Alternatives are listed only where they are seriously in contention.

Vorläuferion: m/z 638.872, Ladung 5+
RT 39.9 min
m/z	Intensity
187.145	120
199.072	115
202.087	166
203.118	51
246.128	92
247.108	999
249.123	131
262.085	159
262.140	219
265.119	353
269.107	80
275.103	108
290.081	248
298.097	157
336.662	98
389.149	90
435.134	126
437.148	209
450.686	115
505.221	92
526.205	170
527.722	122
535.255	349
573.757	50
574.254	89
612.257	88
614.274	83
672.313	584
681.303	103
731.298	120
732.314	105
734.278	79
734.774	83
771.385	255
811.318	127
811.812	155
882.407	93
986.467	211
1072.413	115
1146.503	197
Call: EYC[+57.0215]EFMHGYFHEEATLC[+57.0215]SQVHC[+57.0215]LDK
Conf.: 0.90
PTMs: carbamidomethylation on C3, carbamidomethylation on C17 and carbamidomethylation on C22
Formula: C138H196N36O44S4
Matched intensity: 46%
Backbone bonds with an ion: 6 of 24
Protein: Inactive rhomboid protein 2 (RHBDF2, Q6PJF5)
Protein positions: 614-638
Assignments: 262.140 y2, 265.119 a2, 275.103 b2-H2O, 336.662 y5^2+, 389.149 int. C[+57.0215]LD, 435.134 b3-H2O, 437.148 int. C[+57.0215]EF, 505.221 int. HGYF, 526.205 int. HC[+57.0215]LD, 535.255 y4, 573.757 y9^2+, 672.313 y5, 771.385 y6, 882.407 y7-NH3, 986.467 y8, 1146.503 y9

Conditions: The specimen is from Homo sapiens. The sample: material: cells (anti-HA immunoprecipitate); genotype: HA-iRhom2 wild type; treatment: KRAS G12V expression; medium: DMEM high glucose with 10% FBS; extract: anti-HA pull-down, on-bead tryptic digest. Enzymatic digestion was performed using trypsin. Instrument = Q Exactive; fragmentation = HCD.